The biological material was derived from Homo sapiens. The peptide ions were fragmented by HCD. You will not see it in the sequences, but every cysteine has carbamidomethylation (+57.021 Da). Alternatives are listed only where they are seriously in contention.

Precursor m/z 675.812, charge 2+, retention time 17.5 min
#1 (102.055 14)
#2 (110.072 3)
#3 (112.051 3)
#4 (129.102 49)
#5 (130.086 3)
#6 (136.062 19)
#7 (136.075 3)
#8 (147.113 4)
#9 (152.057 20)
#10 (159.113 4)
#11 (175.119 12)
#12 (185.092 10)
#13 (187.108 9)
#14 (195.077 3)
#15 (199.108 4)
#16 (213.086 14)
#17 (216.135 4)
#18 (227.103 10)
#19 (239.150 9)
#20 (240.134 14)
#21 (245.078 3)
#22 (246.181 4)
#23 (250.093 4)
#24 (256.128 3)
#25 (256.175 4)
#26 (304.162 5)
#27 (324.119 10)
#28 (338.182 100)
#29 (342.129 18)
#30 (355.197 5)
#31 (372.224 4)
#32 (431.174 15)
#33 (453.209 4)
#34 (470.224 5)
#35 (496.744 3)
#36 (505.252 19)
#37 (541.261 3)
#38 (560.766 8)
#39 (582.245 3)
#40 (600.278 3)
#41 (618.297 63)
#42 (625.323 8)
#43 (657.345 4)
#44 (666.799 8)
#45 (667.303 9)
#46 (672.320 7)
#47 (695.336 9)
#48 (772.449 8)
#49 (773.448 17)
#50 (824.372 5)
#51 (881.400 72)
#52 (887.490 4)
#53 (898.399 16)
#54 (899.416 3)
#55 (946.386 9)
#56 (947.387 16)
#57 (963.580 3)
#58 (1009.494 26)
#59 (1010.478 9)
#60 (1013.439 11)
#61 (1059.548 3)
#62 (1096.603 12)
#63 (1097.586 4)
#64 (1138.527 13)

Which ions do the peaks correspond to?
175.119 is y1 | 338.182 is y2 | 453.209 is y3 | 582.245 is y4 | 695.336 is y5 | 824.372 is y6 | 881.400 is y7 | 1009.494 is y8 | 505.252 is y8++ | 1138.527 is y9 | 618.297 is y10++ | 213.086 is b2 | 342.129 is b3 | 470.224 is b4 | 1013.439 is b9 | 496.744 is y8-NH3++ | 560.766 is y9-H2O++ | 195.077 is b2-H2O | 324.119 is b3-H2O | 185.092 is a2 | 666.799 is precursor-H2O++ | 667.303 is precursor-NH3++ | 199.108 is int(PE-CO) | 227.103 is int(PE) | 245.078 is int(ED) | 355.197 is int(PEK) | 541.261 is int(PEKGE) | 102.055 is immonium E | 136.075 is immonium Y

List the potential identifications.
DPEKGEIEDYR
Certainty: 99%

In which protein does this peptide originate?
Polyribonucleotide nucleotidyltransferase 1, mitochondrial (PNPT1, Q8TCS8), residues 518 to 528.

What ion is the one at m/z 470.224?
m/z 470.224 corresponds to b4, i.e. the first 4 residues (DPEK), charge 1+.

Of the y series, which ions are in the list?
y1, y2, y3, y4, y5, y6, y7, y8, y9 and y10.

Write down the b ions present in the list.
b2, b3, b4 and b9.